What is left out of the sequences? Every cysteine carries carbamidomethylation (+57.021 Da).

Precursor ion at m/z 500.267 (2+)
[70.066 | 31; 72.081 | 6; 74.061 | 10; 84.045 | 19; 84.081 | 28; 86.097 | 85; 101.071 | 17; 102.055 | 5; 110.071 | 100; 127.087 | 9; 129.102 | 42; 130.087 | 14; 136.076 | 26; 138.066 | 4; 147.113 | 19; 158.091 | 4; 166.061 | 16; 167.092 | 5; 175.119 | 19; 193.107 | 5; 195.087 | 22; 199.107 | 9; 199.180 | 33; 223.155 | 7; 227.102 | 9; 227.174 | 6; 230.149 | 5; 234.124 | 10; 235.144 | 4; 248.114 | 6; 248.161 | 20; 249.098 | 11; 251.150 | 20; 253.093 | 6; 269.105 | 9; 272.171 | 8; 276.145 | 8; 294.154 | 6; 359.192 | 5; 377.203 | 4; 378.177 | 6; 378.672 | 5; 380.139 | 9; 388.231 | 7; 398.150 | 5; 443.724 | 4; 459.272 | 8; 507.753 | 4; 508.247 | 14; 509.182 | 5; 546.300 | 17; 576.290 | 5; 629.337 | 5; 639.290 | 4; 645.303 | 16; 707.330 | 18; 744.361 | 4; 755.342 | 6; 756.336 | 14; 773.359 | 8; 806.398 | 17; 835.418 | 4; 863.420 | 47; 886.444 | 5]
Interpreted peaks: y1 +K (147.113), y2 +T (248.161), y5 +EHM (645.303), y6 +Q (773.359), y7 +I (886.444), y7^2+ (443.724), b2 +II (227.174), y1-H2O (129.102), y1-NH3 (130.087), y2-H2O (230.149), y6-NH3 (756.336), y6-H2O^2+ (378.177), y6-NH3^2+ (378.672), b7-H2O (835.418), a2 (199.180), int(EHM-H2O) (380.139), int(EHM) (398.150), int(IQEH) (508.247), imm. T (74.061), imm. E-H2O (84.045), imm. K-NH3 (84.081), imm. L/I (86.097), imm. Q (101.071), imm. E (102.055), imm. H (110.071)
Plausible peptides:
* IIQEHMTK (confident, 99%)
Modifications: none; Elemental formula: C43H74N12O13S; Share of listed intensity explained: 54%
Likely also present: HGVMLCQR, charge 2, m/z 500.74; its peaks: y1 (175.119), b2 (195.087), b3 (294.154), y4 (576.290), y5 (707.330), y6 (806.398), y7 (863.420)

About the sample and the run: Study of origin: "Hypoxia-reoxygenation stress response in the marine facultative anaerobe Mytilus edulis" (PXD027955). The biological source of the sample is Mytilus edulis. The study tests how isolated mitochondria of the blue mussel respond to acute hypoxia-reoxygenation stress (10 min anoxia then 15 min reoxygenation) compared with normoxic controls. Enriched mitochondrial phosphoproteins were analysed by label-free LC-MS/MS in five biological replicates per condition. Protease: trypsin. Which instrument? Q Exactive.